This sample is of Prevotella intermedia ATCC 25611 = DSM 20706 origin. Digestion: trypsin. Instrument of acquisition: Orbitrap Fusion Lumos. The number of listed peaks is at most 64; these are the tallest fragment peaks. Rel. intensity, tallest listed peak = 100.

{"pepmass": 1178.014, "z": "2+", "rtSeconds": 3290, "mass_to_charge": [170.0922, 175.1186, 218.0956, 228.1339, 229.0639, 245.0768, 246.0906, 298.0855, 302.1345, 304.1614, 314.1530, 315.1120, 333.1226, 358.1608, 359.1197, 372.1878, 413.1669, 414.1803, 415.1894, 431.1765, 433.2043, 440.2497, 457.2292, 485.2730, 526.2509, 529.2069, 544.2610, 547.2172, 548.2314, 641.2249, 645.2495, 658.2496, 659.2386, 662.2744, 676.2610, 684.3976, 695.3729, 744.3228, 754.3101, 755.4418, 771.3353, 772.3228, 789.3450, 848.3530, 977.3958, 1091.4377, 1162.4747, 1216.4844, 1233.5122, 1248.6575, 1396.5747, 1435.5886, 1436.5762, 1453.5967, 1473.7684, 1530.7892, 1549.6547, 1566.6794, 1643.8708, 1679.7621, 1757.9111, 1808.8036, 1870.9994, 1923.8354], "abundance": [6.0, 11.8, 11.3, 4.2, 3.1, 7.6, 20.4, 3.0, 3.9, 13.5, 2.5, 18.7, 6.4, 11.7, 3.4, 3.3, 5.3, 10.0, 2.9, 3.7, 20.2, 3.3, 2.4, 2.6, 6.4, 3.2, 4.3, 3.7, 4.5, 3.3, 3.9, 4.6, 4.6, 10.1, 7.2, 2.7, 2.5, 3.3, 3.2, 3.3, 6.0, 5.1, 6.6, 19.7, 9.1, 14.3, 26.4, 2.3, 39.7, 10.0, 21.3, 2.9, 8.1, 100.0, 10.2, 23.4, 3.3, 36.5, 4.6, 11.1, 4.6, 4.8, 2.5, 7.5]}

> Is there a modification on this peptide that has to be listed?
Negative.

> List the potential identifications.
{"NMSVDELIGYAANEWNDEER": "99%"}

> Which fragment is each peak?
y1 +R = 175.1186; y2 +E = 304.1614; y3 +E = 433.2043; y4 +D = 548.2314; y5 +N = 662.2744; y6 +W = 848.3530; y7 +E = 977.3958; y8 +N = 1091.4377; y9 +A = 1162.4747; y10 +A = 1233.5122; y11 +Y = 1396.5747; y12 +G = 1453.5967; y13 +I = 1566.6794; y14 +L = 1679.7621; y15 +E = 1808.8036; y16 +D = 1923.8354; b2 +NM = 246.0906; b3 +S = 333.1226; b5 +VD = 547.2172; b6 +E = 676.2610; b7 +L = 789.3450; y3-H2O = 415.1894; y5-NH3 = 645.2495; y10-NH3 = 1216.4844; y12-H2O = 1435.5886; y12-NH3 = 1436.5762; y13-NH3 = 1549.6547; b2-NH3 = 229.0639; b3-H2O = 315.1120; b4-H2O = 414.1803; b5-H2O = 529.2069; b6-H2O = 658.2496; b6-NH3 = 659.2386; b7-H2O = 771.3353; b7-NH3 = 772.3228; a2 = 218.0956; int. DE = 245.0768; int. SVD = 302.1345; int. DEL = 358.1608; int. NDE = 359.1197; int. SVDE = 431.1765; int. VDEL = 457.2292

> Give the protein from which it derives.
Uncharacterized protein (CTI18_02345, A0A2G8I9U2), residues 49 to 68; it is shared, with other genes numbering 6.

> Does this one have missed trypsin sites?
Missed cleavages: none.

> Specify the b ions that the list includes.
b2, b3, b5, b6 and b7.